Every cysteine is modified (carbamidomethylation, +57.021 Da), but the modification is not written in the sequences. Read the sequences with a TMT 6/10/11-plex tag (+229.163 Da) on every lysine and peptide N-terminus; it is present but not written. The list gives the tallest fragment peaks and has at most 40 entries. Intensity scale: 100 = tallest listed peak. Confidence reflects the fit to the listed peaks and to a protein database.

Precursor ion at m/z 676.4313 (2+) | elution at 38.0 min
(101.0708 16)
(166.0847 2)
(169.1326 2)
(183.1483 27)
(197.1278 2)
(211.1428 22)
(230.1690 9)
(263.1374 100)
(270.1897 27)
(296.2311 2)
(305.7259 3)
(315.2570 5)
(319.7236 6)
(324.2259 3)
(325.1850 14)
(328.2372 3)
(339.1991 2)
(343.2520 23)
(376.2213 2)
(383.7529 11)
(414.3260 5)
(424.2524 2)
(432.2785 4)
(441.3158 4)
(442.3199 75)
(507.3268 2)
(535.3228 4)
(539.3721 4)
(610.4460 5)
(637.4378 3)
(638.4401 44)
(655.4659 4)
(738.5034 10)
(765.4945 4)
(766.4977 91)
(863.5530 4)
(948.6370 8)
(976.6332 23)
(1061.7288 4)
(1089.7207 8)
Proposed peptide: IVPVQPLIPF - 0.99
Modified residues: only the fixed ones; Calculated monoisotopic mass: 1350.8478 Da; Precursor mass error: +0.2 ppm; Share of listed intensity explained: 88%; Cleavages seen: 9 of 9; Protein: Kininogen 1 (KNG1, A0A8V0YNC4); Residues: 128-137; Organism: Gallus gallus; Residues the ladder does not order: none
Peaks accounted for:
(101.0708 16) (imm(Q))
(166.0847 2) (y1)
(169.1326 2) (int. VP-28)
(183.1483 27) (int. PL-28)
(197.1278 2) (int. VP)
(211.1428 22) (int. PL)
(230.1690 9) (intact tag)
(263.1374 100) (y2)
(270.1897 27) (n/a)
(296.2311 2) (n/a)
(305.7259 3) (n/a)
(315.2570 5) (a1)
(319.7236 6) (n/a)
(324.2259 3) (int. PLI)
(325.1850 14) (int. PVQ)
(328.2372 3) (n/a)
(339.1991 2) (int. QPL)
(343.2520 23) (b1)
(376.2213 2) (y3)
(383.7529 11) (n/a)
(414.3260 5) (a2)
(424.2524 2) (int. VPVQ)
(432.2785 4) (n/a)
(441.3158 4) (n/a)
(442.3199 75) (b2)
(507.3268 2) (n/a)
(535.3228 4) (int. PVQPL)
(539.3721 4) (b3)
(610.4460 5) (a4)
(637.4378 3) (n/a)
(638.4401 44) (b4)
(655.4659 4) (n/a)
(738.5034 10) (a5)
(765.4945 4) (n/a)
(766.4977 91) (b5)
(863.5530 4) (b6)
(948.6370 8) (a7)
(976.6332 23) (b7)
(1061.7288 4) (a8)
(1089.7207 8) (b8)

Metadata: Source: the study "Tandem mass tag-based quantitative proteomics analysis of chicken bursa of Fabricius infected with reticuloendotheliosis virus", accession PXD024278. This sample is of Gallus gallus origin. The sample: strain: specific-pathogen-free chicken; material: bursa of Fabricius; fraction: 5. Protein digestion was performed with trypsin. Acquisition details: instrument Q Exactive Plus, fragmentation HCD.